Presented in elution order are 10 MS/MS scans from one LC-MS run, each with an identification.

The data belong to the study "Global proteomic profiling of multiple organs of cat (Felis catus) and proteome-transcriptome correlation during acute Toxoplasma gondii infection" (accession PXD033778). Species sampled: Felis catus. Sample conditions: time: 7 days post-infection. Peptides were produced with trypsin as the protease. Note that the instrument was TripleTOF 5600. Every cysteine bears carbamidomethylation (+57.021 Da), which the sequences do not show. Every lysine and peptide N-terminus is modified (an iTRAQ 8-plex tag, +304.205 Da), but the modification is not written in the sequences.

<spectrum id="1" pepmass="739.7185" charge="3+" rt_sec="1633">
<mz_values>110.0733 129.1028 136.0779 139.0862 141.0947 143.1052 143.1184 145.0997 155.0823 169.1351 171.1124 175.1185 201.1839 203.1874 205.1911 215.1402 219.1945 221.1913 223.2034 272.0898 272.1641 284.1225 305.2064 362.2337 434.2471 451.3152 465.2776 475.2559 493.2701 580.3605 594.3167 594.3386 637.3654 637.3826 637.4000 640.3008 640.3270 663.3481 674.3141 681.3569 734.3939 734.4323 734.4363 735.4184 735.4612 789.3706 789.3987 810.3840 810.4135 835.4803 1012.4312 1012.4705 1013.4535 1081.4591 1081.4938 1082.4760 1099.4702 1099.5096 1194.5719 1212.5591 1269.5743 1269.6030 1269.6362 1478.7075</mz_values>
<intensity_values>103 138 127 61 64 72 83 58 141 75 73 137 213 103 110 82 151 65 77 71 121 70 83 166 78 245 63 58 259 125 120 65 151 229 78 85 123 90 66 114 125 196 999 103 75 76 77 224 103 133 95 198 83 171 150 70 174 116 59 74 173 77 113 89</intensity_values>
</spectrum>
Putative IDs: {"GMTSESDSLGLTPGEK": "99%"}
Error: -5.4 ppm
Neutral mass: 2216.134 Da
Interpreted peaks:
y4 734.4363
b2 493.2701
y1 451.3152
y3 637.3826
b5 810.3840
b7 1012.4705
b8 1099.4702
b1 362.2337
b8-H2O 1081.4938
int PG 155.0823
y5 835.4803
y2 580.3605
b3 594.3167
b4 681.3569
b4-H2O 663.3481
int LG-CO 143.1184
int LT 215.1402
b10 1269.6030
b9 1212.5591
int LG 171.1124
int PGE 284.1225
y9-H2O++ 594.3386
a2 465.2776
b9-H2O 1194.5719
b2-H2O 475.2559

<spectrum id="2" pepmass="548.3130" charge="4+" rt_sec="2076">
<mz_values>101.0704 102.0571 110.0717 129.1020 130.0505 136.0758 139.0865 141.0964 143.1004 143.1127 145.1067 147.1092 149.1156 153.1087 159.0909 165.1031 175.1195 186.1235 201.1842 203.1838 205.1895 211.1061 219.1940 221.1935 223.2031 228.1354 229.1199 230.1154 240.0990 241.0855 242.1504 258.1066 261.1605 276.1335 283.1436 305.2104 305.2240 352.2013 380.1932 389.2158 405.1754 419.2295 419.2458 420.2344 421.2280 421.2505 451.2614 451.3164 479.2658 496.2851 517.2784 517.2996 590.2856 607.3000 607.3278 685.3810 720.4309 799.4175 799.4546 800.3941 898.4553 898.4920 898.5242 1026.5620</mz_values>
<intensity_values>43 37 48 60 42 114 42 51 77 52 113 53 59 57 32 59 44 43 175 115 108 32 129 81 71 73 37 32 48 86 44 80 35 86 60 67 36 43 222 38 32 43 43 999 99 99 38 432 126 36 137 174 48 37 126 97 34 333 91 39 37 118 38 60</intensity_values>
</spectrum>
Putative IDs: {"DPPANVQLFQEVPK": "99%"}
Error: -3.5 ppm
Neutral mass: 2189.223 Da
Interpreted peaks:
b1 420.2344
y1 451.3164
b5 799.4175
int PPAN 380.1932
b2 517.2996
int QLFQ 517.2784
b6 898.4920
b4 685.3810
tag ion 305.2104
b7 1026.5620
y12++++ 419.2458
Imm-Q 101.0704
int QLF 389.2158
int FQE 405.1754

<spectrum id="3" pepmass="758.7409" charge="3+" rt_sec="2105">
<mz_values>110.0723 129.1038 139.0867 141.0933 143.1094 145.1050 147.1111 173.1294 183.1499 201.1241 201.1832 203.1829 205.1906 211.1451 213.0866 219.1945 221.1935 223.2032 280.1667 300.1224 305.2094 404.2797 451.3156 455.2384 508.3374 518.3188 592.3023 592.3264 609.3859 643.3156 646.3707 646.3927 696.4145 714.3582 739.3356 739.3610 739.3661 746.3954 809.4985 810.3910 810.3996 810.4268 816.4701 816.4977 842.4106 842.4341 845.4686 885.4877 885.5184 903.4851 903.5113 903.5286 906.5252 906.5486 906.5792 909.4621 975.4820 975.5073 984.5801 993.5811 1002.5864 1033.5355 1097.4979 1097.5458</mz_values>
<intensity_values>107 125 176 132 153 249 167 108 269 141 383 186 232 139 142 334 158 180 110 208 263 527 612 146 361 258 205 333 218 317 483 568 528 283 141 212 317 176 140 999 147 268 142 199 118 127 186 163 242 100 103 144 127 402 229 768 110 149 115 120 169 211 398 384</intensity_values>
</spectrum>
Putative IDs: {"TADM[Oxidation]AVMGLASPLSTGK": "90%"}
Error: -9.3 ppm
Neutral mass: 2273.201 Da
Interpreted peaks:
b6 909.4621
y1 451.3156
y4 696.4145
y6 906.5486
y2 508.3374
b3 592.3264
tag ion 305.2094
y3 609.3859
b4 739.3610
b6-CH4SO 845.4686
b5-CH4SO 746.3954
b5 810.3996
y5 809.4985
y7 993.5811

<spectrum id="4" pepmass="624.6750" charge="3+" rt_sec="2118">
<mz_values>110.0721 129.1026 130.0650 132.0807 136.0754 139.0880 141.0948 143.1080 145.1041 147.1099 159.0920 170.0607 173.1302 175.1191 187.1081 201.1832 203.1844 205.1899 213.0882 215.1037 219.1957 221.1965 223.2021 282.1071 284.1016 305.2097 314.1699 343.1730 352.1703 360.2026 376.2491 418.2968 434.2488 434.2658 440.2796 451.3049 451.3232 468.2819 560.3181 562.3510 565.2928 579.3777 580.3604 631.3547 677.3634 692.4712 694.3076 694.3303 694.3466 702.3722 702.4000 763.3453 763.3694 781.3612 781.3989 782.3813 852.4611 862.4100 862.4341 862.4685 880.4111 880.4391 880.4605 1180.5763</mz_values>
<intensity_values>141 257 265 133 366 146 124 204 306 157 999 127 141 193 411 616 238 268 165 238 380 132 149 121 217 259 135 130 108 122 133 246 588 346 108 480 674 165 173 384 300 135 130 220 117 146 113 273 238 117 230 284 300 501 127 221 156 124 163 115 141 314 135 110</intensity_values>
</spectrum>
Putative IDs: {"EMESVWNLQK": "99%"}
Error: -2.2 ppm
Neutral mass: 1871.003 Da
Interpreted peaks:
Imm-W 159.0920
y1 451.3232
b1 434.2488
b4 781.3612
y2-NH3 562.3510
b5 880.4391
b2 565.2928
b4-H2O 763.3694
b3 694.3303
b5-H2O 862.4341
y3 692.4712
y2 579.3777
b7 1180.5763

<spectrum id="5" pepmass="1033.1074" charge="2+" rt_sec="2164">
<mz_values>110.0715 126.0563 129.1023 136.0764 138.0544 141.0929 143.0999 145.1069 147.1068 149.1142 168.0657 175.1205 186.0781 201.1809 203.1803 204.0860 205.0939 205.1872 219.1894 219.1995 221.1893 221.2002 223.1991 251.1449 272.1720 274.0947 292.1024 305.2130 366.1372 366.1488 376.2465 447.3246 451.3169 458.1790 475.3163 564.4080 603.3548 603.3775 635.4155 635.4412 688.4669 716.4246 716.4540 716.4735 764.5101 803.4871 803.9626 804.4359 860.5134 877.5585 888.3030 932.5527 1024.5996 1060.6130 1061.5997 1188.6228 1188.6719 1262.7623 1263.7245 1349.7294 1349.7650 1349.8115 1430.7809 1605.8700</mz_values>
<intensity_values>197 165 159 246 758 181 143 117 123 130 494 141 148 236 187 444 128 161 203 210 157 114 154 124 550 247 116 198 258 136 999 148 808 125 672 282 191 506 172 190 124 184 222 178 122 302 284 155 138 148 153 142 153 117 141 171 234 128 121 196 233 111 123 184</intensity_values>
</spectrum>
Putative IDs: {"AVQLSGAEQLEALK": "99%"}
Error: -1.8 ppm
Neutral mass: 2064.200 Da
Interpreted peaks:
b1 376.2465
y1 451.3169
b2 475.3163
b3 603.3775
b5 803.4871
y2 564.4080
b9 1188.6719
y10 1349.7650
b4 716.4540
tag ion 305.2130
y8++ 603.3548
y3 635.4412
precursor-NH3++ 1024.5996
y5 877.5585
a2 447.3246
b6 860.5134
a4 688.4669
b11 1430.7809
b8 1060.6130

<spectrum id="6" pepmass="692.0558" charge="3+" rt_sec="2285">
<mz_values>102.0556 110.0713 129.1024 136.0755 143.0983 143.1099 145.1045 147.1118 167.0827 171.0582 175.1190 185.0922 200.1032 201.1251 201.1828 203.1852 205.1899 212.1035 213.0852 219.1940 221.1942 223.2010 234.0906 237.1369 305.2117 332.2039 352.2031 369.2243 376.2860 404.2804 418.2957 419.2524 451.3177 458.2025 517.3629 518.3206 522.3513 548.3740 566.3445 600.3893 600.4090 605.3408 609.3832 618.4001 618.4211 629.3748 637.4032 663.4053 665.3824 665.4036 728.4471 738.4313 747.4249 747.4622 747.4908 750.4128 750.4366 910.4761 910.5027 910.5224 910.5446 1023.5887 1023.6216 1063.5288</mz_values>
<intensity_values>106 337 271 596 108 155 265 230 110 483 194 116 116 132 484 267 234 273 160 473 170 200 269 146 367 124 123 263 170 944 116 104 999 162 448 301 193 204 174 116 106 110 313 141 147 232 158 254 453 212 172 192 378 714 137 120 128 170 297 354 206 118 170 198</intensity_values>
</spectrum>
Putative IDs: {"VITEYLNAQESAK": "99%"}
Error: -5.4 ppm
Neutral mass: 2073.146 Da
Interpreted peaks:
y1 451.3177
b1 404.2804
b4 747.4622
Imm-Y 136.0755
b2 517.3629
tag ion 305.2117
b5 910.5224
y3 609.3832
y2 522.3513
y4 738.4313
a1 376.2860
b3 618.4211
b6 1023.5887
Imm-E 102.0556
b3-H2O 600.4090

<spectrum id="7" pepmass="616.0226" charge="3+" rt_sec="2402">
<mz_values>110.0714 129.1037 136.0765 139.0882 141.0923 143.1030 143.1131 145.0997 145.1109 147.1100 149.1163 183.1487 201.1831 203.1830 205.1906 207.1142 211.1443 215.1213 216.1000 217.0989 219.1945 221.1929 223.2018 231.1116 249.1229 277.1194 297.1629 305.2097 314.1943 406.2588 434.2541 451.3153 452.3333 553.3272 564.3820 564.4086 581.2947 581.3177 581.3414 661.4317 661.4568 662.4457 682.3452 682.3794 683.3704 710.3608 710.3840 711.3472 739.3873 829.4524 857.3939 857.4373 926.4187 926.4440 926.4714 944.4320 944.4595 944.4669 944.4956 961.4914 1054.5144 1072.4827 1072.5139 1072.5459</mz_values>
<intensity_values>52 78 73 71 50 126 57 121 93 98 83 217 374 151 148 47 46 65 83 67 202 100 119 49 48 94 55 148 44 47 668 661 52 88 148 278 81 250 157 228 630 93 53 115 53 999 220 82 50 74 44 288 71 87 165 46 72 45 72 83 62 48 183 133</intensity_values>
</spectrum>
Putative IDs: {"EFEFSQLPLK": "99%"}
Error: -2.1 ppm
Neutral mass: 1845.046 Da
Interpreted peaks:
b3 710.3608
b1 434.2541
y1 451.3153
y3 661.4568
b4 857.4373
y2 564.4086
b2 581.3177
int LP-CO 183.1487
b6 1072.5139
tag ion 305.2097
a3 682.3794
int FE 277.1194
a2 553.3272
b5-H2O 926.4440
b6-H2O 1054.5144
int FE-CO 249.1229
a1 406.2588
int LP 211.1443
b5 944.4669

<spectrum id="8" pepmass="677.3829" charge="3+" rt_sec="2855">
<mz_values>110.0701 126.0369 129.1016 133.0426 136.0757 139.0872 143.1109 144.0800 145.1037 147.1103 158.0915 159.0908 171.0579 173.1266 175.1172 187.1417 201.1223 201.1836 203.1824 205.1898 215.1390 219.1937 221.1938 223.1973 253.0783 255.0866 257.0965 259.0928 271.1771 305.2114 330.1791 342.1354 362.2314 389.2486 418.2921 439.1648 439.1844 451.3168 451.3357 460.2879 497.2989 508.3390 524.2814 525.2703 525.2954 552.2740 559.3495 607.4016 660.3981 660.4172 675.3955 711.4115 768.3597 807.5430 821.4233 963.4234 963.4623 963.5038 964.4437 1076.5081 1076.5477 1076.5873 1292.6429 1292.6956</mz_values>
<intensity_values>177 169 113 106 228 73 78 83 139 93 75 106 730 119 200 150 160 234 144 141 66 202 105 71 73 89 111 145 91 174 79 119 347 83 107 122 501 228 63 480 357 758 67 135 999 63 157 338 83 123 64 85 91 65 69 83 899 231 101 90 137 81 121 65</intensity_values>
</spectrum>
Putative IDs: {"GYPPEDIFSLVGK": "99%"}
Error: -3.8 ppm
Neutral mass: 2029.127 Da
Interpreted peaks:
b2 525.2954
b6 963.4623
y2 508.3390
a2 497.2989
b1 362.2314
y3 607.4016
Imm-Y 136.0757
y1 451.3168
tag ion 305.2114
b7 1076.5477
b9-H2O 1292.6429

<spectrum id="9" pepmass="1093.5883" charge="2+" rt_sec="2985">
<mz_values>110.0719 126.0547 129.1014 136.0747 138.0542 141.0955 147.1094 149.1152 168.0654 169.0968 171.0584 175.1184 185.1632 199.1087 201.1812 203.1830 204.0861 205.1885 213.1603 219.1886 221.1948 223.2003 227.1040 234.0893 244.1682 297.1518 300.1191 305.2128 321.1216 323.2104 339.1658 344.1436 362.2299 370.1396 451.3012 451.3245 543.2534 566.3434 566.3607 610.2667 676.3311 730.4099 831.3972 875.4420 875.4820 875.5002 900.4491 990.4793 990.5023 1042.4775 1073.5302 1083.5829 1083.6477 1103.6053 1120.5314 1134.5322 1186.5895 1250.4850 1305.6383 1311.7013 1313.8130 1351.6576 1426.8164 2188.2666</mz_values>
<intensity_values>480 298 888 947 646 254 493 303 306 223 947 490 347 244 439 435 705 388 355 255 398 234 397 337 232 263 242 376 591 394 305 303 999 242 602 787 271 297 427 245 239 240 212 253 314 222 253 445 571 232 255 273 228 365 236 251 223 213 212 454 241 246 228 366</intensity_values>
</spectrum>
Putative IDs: {"GPSTLDDLFQELDK": "90%"}
Error: -4.9 ppm
Neutral mass: 2185.162 Da
Interpreted peaks:
b1 362.2299
y1 451.3245
b7 990.5023
y8 1311.7013
tag ion 305.2128
b8 1103.6053
b6 875.4820
y2 566.3434
y6 1083.5829

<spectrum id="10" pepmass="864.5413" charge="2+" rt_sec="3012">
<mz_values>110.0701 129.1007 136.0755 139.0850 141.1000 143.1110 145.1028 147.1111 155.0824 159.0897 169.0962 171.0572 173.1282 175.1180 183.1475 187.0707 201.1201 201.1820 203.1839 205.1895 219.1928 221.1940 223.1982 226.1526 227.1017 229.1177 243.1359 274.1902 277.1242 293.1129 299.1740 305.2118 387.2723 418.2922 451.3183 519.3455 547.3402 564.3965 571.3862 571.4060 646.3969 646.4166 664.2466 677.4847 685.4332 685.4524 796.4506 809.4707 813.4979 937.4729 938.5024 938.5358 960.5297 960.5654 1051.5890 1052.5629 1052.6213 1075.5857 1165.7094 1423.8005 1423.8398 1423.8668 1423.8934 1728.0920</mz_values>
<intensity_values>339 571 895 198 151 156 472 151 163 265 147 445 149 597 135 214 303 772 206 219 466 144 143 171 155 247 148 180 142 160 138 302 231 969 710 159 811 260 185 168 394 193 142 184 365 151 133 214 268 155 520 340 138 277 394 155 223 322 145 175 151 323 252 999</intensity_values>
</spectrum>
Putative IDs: {"LEVYELLLK": "99%"}
Error: -0.8 ppm
Neutral mass: 1727.068 Da
Interpreted peaks:
b1 418.2922
Imm-Y 136.0755
b2 547.3402
y1 451.3183
b5 938.5024
b6 1051.5890
tag ion 305.2118
y2 564.3965
y4-NH3++ 387.2723
b4 809.4707
b3 646.4166
y3 677.4847
a2 519.3455